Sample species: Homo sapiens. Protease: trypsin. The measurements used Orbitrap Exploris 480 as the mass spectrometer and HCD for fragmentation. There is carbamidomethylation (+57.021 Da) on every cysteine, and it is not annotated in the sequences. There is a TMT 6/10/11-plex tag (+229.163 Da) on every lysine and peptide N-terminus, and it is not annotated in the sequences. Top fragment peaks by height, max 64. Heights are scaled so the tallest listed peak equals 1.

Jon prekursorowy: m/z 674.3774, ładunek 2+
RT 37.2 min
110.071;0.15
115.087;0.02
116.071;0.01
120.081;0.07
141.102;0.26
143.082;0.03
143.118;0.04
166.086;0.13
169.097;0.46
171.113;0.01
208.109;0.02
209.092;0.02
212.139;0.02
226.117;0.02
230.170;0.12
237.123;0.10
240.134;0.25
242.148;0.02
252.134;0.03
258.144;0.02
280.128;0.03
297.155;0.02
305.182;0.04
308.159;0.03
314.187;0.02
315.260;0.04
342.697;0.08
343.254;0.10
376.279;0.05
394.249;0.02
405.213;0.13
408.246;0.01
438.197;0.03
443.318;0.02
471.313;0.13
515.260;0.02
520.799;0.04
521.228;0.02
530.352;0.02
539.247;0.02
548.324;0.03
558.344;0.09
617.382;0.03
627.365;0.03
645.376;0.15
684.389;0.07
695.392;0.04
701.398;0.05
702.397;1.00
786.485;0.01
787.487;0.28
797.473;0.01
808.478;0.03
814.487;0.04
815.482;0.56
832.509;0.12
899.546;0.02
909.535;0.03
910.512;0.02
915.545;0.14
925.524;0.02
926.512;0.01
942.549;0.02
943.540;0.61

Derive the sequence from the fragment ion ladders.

The precursor ion at m/z 674.3774 carries charge 2+, so its neutral mass is 1346.740 Da.

In the y series, reading runs from the C-terminus and begins at water plus a proton (19.018):
y1 166.086: +147.068 = F
y2 237.123: +71.037 = A
y3 308.159: +71.036 = A
y4 405.213: +97.054 = P
What is left from the last y ion to MH+: 942.53 = a gap (residues unknown)

b ions: N-terminus first, starting mass one proton (1.007):
b1 343.254: +342.247 = L/I with the terminal +229.16
b2 471.313: +128.059 = Q
b3 558.344: +87.031 = S
b4 645.376: +87.032 = S
b5 702.397: +57.021 = G
b6 815.482: +113.085 = L/I
b7 943.540: +128.058 = Q

The peptide assignment is LQSSGIQPAAF, for which the calculated mass is 1346.740 Da. Note that the steps do not separate L from I.

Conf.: 99%
Ions assigned: 166.086 (y1 +F) | 237.123 (y2 +A) | 308.159 (y3 +A) | 405.213 (y4 +P) | 343.254 (b1 +L) | 471.313 (b2 +Q) | 558.344 (b3 +S) | 645.376 (b4 +S) | 702.397 (b5 +G) | 815.482 (b6 +I) | 943.540 (b7 +Q) | 627.365 (b4-H2O) | 684.389 (b5-H2O) | 797.473 (b6-H2O) | 925.524 (b7-H2O) | 926.512 (b7-NH3) | 315.260 (a1) | 443.318 (a2) | 530.352 (a3) | 617.382 (a4) | 787.487 (a6) | 915.545 (a7) | 115.087 (int. AA-CO) | 141.102 (int. PA-CO) | 143.082 (int. AA) | 143.118 (int. GI-CO) | 169.097 (int. PA) | 171.113 (int. GI) | 226.117 (int. QP) | 240.134 (int. PAA) | 242.148 (int. IQ) | 258.144 (int. SGI) | 297.155 (int. QPA) | 120.081 (imm. F) | 230.170 (intact tag)